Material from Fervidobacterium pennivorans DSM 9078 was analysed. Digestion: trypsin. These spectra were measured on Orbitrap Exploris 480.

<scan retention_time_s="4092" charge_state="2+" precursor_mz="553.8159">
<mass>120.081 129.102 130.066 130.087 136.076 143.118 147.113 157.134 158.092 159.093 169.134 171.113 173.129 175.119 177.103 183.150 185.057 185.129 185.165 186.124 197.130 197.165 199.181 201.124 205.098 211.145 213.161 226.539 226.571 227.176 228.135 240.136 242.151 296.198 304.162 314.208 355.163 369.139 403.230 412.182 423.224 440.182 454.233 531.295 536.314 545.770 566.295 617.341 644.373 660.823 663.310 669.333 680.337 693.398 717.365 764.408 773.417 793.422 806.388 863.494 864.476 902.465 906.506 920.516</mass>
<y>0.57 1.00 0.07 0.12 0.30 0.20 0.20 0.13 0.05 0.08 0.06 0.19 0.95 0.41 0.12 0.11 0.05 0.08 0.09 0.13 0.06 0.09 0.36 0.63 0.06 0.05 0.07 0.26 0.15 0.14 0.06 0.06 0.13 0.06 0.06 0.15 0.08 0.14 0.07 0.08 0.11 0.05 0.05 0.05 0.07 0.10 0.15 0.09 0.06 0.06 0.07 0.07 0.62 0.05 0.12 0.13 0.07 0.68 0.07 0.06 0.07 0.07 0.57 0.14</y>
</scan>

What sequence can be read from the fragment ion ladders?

Neutral mass 1105.617 Da (precursor m/z 553.8159, 2+).

y series from the C-terminal end, starting value H2O + H+ (19.018):
y1 175.119: +156.101 = R
y2 304.162: +129.043 = E
y3 403.230: +99.068 = V
y4 566.295: +163.065 = Y
y5 680.337: +114.042 = N
y6 793.422: +113.085 = L/I
y7 906.506: +113.084 = L/I
Last y ion to MH+: 200.12 = maybe L/I + S, or T + V; order not shown

From a start of one proton (1.007), the b ions read from the N-terminal end:
b2 201.124: +200.117 = maybe L/I + S, or T + V; order not shown
b3 314.208: +113.084 = L/I

These steps get as far as [200.117 Da]LLNYVER, leaving the gaps open. Read L as L or I.

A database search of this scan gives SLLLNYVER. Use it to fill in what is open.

The gap of 200.117 is SL, calculated 200.116.
The peptide's calculated mass is 1105.613 Da.

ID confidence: very high, 99%
Annotation:
ion	m/z
y1	175.12
y2	304.16
y3	403.23
y4	566.30
y5	680.34
y6	793.42
y7	906.51
b2	201.12
b3	314.21
y1-NH3	158.09
y5-NH3	663.31
b3-H2O	296.20
a2	173.13
int LL-CO	199.18
int LL	227.18
int LN	228.14
imm(Y)	136.08